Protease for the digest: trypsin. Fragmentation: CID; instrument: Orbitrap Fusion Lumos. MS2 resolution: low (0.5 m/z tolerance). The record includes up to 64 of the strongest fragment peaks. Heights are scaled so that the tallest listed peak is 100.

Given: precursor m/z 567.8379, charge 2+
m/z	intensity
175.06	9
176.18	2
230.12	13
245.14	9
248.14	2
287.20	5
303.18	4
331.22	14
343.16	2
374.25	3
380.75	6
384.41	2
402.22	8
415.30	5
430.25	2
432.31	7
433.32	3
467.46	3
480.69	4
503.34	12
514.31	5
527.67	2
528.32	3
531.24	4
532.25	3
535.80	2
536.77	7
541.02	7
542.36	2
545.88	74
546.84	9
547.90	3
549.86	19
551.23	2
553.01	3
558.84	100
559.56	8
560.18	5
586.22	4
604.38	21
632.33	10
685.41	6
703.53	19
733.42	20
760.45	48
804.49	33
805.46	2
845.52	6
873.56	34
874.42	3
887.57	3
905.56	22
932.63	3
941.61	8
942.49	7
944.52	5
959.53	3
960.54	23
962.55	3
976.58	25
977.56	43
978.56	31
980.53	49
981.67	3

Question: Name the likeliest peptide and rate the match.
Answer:
#1 (+229.16)-TATTVGISR, 99%

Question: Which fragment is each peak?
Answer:
y1+ 175.06
y4+ 432.31
y5+ 531.24
y6+ 632.33
y7+ 733.42
y8+ 804.49
b1+ 331.22
b2+ 402.22
b3+ 503.34
b4+ 604.38
b5+ 703.53
b6+ 760.45
b7+ 873.56
b8+ 960.54
y2-NH3+ 245.14
y4-NH3+ 415.30
y5-NH3+ 514.31
b5-H2O+ 685.41
a1+ 303.18
a2+ 374.25
a7+ 845.52
p-H2O++ 558.84
y8+ iso1 805.46
b7+ iso1 874.42